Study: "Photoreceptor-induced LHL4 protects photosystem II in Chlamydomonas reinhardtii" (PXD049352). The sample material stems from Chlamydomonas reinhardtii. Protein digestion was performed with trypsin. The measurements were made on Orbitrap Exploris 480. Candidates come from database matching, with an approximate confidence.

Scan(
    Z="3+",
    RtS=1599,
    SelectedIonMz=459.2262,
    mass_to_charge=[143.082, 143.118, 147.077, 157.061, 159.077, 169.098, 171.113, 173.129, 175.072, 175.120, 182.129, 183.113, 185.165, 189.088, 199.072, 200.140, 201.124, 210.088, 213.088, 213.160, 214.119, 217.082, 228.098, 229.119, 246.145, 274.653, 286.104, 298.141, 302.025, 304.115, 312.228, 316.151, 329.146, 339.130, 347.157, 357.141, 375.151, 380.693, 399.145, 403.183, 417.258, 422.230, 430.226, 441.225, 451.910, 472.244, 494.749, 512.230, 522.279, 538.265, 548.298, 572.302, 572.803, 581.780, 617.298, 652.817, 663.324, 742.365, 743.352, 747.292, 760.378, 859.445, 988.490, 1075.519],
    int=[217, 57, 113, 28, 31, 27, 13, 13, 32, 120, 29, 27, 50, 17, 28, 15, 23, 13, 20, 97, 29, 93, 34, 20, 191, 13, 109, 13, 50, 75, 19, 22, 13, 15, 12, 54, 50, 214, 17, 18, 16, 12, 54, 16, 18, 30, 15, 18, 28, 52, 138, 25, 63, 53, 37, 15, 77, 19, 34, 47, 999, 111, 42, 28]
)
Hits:
1. AAASSEVPDMNKR: near certain
PTMs: none
Precursor error: +0.4 ppm
Explained intensity: 75%
Cleavages seen: 11 of 12
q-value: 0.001
Protein: Cytochrome b6-f complex iron-sulfur subunit, chloroplastic (petC, P49728)
Location: 30-42
Organism: Chlamydomonas reinhardtii
Neutral mass: 1374.657 Da
Termini: one end was not made by the enzyme
Order taken from the database: N11-K12
Assignments: y6 at 760.378, b2 at 143.082, y6^2 at 380.693, y4 at 548.298, y1 at 175.120, int. SS-CO at 147.077, y7 at 859.445, int. SSE-H2O at 286.104, int. SE at 217.082, y5 at 663.324, int. SSE at 304.115, y7^2 at 430.226, y10^2 at 581.780, y9^2 at 538.265, int. ASSE at 375.151, y8 at 988.490, y11^2 at 617.298, y6-NH3 at 743.352, int. SS at 175.072, int. AS at 159.077, b3 at 214.119, int. SE-H2O at 199.072, int. SS-H2O at 157.061, y9 at 1075.519, int. EV-CO at 201.124, int. SEV at 316.151, int. PD at 213.088, int. EV at 229.119, y6-H2O at 742.365, int. SSEV at 403.183, int. SE-CO at 189.088, y3 at 417.258, y8^2 at 494.749, y12^2 at 652.817, y4^2 at 274.653, int. SEV-H2O at 298.141